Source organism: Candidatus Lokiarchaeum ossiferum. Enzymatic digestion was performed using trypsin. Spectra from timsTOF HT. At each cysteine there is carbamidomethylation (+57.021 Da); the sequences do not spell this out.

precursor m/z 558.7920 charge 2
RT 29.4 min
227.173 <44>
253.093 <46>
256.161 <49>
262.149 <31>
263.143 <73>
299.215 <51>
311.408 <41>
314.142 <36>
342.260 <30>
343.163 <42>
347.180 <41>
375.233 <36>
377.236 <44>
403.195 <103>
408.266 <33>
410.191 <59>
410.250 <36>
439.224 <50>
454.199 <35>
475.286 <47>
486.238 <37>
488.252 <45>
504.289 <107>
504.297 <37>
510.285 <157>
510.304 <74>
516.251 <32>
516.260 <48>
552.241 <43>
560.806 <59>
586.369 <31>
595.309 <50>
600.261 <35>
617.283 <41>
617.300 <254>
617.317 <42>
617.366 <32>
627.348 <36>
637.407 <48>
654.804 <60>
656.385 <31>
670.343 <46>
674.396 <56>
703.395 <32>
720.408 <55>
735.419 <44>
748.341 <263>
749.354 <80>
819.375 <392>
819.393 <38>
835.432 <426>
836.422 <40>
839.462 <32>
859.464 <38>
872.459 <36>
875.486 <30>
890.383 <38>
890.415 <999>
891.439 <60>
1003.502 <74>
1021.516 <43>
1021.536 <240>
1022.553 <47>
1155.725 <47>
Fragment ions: 488.252 is y4; 617.300 is y5; 748.341 is y6; 819.375 is y7; 410.191 is y7^2+; 890.415 is y8; 1003.502 is y9; 227.173 is b2
Likeliest peptide: LLAAMEQNAR
Confidence: 99%
Modifications: none | Formula: C46H81N15O15S | Cleavages seen: 6 of 9 | Order taken from the database: Q7-R10